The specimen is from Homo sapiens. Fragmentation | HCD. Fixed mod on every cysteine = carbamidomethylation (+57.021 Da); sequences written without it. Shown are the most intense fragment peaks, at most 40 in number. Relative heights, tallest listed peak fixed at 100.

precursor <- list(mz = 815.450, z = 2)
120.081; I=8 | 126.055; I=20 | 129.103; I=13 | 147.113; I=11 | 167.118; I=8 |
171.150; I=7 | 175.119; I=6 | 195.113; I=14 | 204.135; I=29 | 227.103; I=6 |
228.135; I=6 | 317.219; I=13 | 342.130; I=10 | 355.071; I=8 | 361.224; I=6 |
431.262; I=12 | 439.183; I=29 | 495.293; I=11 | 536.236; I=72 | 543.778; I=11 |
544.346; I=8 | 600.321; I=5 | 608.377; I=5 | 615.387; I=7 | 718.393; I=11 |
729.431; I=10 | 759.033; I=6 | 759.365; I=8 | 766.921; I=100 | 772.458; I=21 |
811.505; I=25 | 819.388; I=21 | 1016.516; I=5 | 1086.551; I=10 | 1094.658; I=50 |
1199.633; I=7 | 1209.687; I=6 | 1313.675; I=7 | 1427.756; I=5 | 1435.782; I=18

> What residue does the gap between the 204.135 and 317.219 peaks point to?
Difference 113.084, in line with leucine or isoleucine (L/I) (residue mass 113.084).

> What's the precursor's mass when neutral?
1628.885 Da, where the mass equals 2 times (m/z − 1.00728).

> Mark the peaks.
y1-H2O (129.10), y1 (147.11), a2 (167.12), b2 (195.11), y2 (204.14), PE internal (227.10), LN internal (228.14), y3 (317.22), PED internal (342.13), y4 (431.26), PPED internal (439.18), PVALN internal (495.29), b5 (536.24), y5 (544.35), PVALNI internal (608.38), y6 (615.39), y14 2+ (718.39), y15 2+ (766.92), y8 (811.51), b8 (819.39), b11 (1086.55), y11 (1094.66), b12 (1199.63), y12 (1209.69), b13 (1313.68), y14 (1435.78)

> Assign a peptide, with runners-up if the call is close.
PPPEDPSVPVALNIGK (very high, 99%)

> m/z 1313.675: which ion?
Ion: b13. m/z: 1313.675. Corresponds to the first 13 residues (PPPEDPSVPVALN), charge 1+.

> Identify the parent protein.
ATP-dependent RNA helicase A (DHX9, Q08211), residues 299 to 314.

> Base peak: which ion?
m/z 766.921, ion y15 2+, the last 15 residues (PPEDPSVPVALNIGK), charge 2+.

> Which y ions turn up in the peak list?
y1, y2, y3, y4, y5, y6, y8, y11, y12, y14 and y15.